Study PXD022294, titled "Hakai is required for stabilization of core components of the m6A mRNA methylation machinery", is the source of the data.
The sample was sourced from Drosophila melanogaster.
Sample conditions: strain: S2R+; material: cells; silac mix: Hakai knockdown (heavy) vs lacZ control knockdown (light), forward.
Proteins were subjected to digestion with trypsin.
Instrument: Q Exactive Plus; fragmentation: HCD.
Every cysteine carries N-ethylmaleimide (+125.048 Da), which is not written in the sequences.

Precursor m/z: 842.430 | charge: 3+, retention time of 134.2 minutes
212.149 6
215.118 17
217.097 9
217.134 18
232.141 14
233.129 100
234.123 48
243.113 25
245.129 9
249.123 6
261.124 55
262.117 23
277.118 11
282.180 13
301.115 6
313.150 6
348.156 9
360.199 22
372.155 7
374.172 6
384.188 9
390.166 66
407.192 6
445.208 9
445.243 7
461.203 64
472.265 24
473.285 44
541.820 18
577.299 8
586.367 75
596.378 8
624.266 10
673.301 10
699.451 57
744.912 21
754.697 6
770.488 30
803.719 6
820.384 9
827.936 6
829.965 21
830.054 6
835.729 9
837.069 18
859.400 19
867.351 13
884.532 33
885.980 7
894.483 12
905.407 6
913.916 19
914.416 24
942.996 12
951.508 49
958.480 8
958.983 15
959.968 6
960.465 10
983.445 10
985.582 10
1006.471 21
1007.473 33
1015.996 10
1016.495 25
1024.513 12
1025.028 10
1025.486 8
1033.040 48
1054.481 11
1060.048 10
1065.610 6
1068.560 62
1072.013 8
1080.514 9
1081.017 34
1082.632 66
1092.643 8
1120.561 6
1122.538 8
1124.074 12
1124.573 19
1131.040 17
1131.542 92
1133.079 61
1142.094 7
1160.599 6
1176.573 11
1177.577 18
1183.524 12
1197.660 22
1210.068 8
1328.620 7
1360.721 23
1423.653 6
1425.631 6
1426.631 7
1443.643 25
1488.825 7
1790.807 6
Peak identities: 232.141 (y2); 360.199 (y3); 473.285 (y4); 586.367 (y5); 699.451 (y6); 770.488 (y7); 884.532 (y8); 985.582 (y9); 1082.632 (y10); 541.820 (y10++); 1197.660 (y11); 1360.721 (y12); 1488.825 (y13); 744.912 (y13++); 829.965 (y15++); 894.483 (y16++); 951.508 (y17++); 1033.040 (y18++); 1068.560 (y19++); 1133.079 (y20++); 261.124 (b2); 390.166 (b3); 461.203 (b4); 624.266 (b5); 867.351 (b7); 1328.620 (b11); 1443.643 (b12); 913.916 (b16++); 1065.610 (y10-NH3); 885.980 (y16-NH3++); 942.996 (y17-NH3++); 1060.048 (y19-NH3++); 1124.074 (y20-H2O++); 1124.573 (y20-NH3++); 243.113 (b2-H2O); 372.155 (b3-H2O); 1425.631 (b12-H2O); 905.407 (b16-NH3++); 233.129 (a2); 249.123 (FE-CO internal); 277.118 (FE internal); 301.115 (NEG internal); 313.150 (PTN internal); 348.156 (FEA internal); 384.188 (PTNA internal); 407.192 (KYD internal); 914.416 (b16++ iso1); 1426.631 (b12-H2O iso1)
Shortlist:
#1 (ac)-AFEAYNEGLKYDPTNAILLQGR, tentative